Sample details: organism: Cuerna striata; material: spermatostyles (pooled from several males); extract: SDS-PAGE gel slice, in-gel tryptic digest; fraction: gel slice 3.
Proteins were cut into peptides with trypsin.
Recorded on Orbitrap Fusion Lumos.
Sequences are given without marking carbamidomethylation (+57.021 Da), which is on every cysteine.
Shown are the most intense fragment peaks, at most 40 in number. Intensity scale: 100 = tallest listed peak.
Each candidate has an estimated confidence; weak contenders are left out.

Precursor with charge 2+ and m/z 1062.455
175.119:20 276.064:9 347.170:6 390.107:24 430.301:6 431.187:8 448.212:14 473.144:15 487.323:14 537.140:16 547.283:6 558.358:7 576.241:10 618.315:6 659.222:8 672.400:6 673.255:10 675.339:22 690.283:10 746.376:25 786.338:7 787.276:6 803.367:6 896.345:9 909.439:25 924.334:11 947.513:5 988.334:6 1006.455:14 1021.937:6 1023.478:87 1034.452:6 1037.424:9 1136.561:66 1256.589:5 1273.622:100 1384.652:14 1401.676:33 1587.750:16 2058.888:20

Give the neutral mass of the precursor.
Result 2122.895 Da; calc: (m/z − 1.00728) × 2.

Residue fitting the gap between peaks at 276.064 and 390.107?
Gap: 114.043 | Match: asparagine (N) | Residue mass: 114.043

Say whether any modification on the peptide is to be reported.
Yes, the peptide carries oxidation on M4.

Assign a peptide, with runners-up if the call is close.
CDNM[Oxidation]WQHINYAGAVTGDR
Conf.: firm

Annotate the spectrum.
1273.622 is y12 | 1023.478 is y10 | 1136.561 is y11 | 1401.676 is y13 | 746.376 is y8 | 909.439 is y9 | 390.107 is b3 | 675.339 is y7 | 175.119 is y1 | 537.140 is b4 | 1587.750 is y14 | 473.144 is b4-CH4SO | 1006.455 is y10-NH3 | 1384.652 is y13-NH3 | 448.212 is y4 | 924.334 is b7-CH4SO | 1037.424 is b8-CH4SO | 276.064 is b2 | 659.222 is b5-CH4SO | 431.187 is y4-NH3 | 347.170 is y3 | 988.334 is b7 | 547.283 is y5 | 787.276 is b6-CH4SO | 618.315 is y6 | 1256.589 is y12-NH3

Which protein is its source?
Cytosol aminopeptidase (g.17945, A0A1B6F8W9, Cuerna arida), residues 456 to 473; number of other genes with the same peptide: 1.